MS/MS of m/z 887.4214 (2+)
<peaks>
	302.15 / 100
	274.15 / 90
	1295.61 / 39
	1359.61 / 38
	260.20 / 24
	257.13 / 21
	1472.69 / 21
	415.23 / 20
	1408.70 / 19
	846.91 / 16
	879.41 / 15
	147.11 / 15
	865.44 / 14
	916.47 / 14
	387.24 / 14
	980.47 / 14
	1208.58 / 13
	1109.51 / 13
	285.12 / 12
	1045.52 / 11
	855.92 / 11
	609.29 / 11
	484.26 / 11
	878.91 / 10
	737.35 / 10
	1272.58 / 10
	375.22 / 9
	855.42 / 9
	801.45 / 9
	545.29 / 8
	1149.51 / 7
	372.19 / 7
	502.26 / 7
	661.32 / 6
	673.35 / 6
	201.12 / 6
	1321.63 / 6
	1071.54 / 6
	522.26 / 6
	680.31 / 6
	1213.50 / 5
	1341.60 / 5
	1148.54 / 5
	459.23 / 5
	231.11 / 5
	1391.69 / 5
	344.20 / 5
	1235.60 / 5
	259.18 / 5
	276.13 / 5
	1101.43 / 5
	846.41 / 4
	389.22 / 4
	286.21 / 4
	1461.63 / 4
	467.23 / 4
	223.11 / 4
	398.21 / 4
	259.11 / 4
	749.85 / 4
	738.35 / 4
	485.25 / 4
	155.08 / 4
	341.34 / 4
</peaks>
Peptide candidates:
- [Delta:H(2)C(2)]-QFISYEDKQSM[Oxidation]DLK, likely
Identified fragments: y1 at 147.11 | b1 at 155.08 | int. IS at 201.12 | y2 at 260.20 | a2 at 274.15 | b2-NH3 at 285.12 | b2 at 302.15 | y3 at 375.22 | a3 at 387.24 | b3-NH3 at 398.21 | b3 at 415.23 | b4-H2O at 484.26 | b4-NH3 at 485.25 | b4 at 502.26 | y4 at 522.26 | y5-CH4SO at 545.29 | y5 at 609.29 | y6-CH4SO at 673.35 | y11++ at 680.31 | y6 at 737.35 | y7-CH4SO at 801.45 | parent-CH4SO++ at 855.42 | parent-CH4SO++ iso1 at 855.92 | y7 at 865.44 | parent-NH3++ at 878.91 | parent-NH3++ iso1 at 879.41 | y8-CH4SO at 916.47 | y8 at 980.47 | y9-CH4SO at 1045.52 | y9 at 1109.51 | b9-NH3 at 1148.54 | y10-CH4SO at 1208.58 | y10 at 1272.58 | y11-CH4SO at 1295.61 | y11-H2O at 1341.60 | y11 at 1359.61 | y12-CH4SO at 1408.70 | y12 at 1472.69

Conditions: The sample is from Flavobacterium johnsoniae UW101. The sample: strain: UW101; extract: SDS-PAGE gel bands, trypsin digest. Digest: trypsin. Recorded on Orbitrap Fusion Lumos.